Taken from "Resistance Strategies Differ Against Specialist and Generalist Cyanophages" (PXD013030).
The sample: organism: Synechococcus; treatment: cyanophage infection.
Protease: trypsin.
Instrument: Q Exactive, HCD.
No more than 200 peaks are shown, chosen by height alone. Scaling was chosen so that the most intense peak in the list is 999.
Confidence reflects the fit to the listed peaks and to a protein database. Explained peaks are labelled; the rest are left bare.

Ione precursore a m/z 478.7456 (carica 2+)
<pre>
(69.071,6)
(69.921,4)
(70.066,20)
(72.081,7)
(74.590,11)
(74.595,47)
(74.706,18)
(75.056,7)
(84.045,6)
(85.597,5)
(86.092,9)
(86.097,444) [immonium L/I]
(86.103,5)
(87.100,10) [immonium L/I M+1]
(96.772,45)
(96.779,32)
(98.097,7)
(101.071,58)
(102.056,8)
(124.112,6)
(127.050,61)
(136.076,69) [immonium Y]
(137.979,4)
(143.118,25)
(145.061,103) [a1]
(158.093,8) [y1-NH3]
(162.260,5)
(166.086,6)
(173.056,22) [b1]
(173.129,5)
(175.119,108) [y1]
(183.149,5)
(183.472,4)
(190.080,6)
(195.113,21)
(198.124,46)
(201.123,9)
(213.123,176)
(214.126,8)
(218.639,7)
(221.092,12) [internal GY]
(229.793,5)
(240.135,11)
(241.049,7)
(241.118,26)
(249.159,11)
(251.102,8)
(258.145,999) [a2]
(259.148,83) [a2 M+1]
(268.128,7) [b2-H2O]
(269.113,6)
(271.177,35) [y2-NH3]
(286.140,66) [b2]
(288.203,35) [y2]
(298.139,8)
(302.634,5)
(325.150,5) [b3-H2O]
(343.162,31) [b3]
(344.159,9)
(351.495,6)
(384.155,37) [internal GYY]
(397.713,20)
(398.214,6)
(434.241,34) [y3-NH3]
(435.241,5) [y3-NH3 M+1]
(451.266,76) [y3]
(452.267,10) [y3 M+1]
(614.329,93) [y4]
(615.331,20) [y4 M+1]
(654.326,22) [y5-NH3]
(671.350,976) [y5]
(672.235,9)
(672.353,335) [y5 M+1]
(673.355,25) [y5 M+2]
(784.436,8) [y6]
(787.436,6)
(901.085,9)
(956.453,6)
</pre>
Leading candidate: [+57.0215]-DIGYYLR
P(correct): 0.80
Runners-up: D[+57.0215]IGYYLR 0.10
These differ only in where the modification sits.
Measured neutral mass: 955.477 Da